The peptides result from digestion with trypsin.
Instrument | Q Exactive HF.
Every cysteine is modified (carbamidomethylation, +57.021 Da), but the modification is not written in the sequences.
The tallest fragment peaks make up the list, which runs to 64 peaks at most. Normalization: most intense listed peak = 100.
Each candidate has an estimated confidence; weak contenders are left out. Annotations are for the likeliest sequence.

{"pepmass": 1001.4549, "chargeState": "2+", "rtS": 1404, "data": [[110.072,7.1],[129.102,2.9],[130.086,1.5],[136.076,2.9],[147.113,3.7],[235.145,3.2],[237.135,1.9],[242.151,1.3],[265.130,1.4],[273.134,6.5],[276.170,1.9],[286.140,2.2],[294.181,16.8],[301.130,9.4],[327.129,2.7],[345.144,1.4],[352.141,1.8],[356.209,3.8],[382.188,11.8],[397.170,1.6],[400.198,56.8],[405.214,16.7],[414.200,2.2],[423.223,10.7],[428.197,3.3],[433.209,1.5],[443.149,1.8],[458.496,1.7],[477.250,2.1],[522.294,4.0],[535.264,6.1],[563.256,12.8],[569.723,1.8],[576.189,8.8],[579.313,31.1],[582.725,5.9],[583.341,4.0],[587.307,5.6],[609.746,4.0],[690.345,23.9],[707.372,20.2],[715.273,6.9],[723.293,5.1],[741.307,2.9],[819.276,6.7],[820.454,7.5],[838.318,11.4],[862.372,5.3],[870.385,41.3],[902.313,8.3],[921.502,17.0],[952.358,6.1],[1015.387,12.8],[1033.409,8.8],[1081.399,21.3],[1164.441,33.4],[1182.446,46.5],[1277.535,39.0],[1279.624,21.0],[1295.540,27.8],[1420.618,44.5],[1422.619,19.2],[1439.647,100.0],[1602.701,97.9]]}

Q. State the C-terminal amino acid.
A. Lysine [K].

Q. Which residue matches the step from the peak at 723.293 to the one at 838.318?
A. A difference of 115.025 is observed; it matches aspartate (D), residue mass 115.027.

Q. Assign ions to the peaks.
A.
| m/z | ion |
|---|---|
| 1439.647 | y(12) |
| 1602.701 | y(13) |
| 400.198 | b(3) |
| 1182.446 | b(9) |
| 870.385 | y(14)^2 |
| 1277.535 | b(10)-18 |
| 1164.441 | b(9)-18 |
| 579.313 | y(5) |
| 1295.540 | b(10) |
| 690.345 | y(6)-17 |
| 1081.399 | b(8) |
| 1279.624 | y(11) |
| 707.372 | y(6) |
| 1422.619 | y(12)-17 |
| 921.502 | y(8) |
| 294.181 | y(2) |
| 405.214 | y(3)-18 |
| 563.256 | b(4) |
| 382.188 | b(3)-18 |
| 838.318 | b(6) |
| 423.223 | y(3) |
| 301.130 | int(HY) |
| 576.189 | int(HYCD) |
| 820.454 | y(7) |
| 110.072 | imm(H) |
| 273.134 | int(HY-28) |
| 535.264 | a(4) |
| 952.358 | b(7) |
| 582.725 | b(9)-18^2 |
| 723.293 | b(5) |
| 522.294 | y(4) |
| 147.113 | y(1) |
| 235.145 | a(2) |
| 129.102 | y(1)-18 |
| 136.076 | imm(Y) |
| 286.140 | int(GVE) |
| 414.200 | int(QGVE) |
| 276.170 | y(2)-18 |
| 237.135 | int(VH) |
| 130.086 | y(1)-17 |
| 433.209 | int(GVEF) |
| 242.151 | int(IQ) |

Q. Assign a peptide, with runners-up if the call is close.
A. {"YVHYCDNETIQGVEFK": "almost certain"}

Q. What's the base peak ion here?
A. You are looking at y(12) at m/z 1439.647, which corresponds to the last 12 residues (CDNETIQGVEFK), charge 1+.

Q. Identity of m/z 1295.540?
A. What appears at m/z 1295.540 is b(10), namely the first 10 residues (YVHYCDNETI), charge 1+.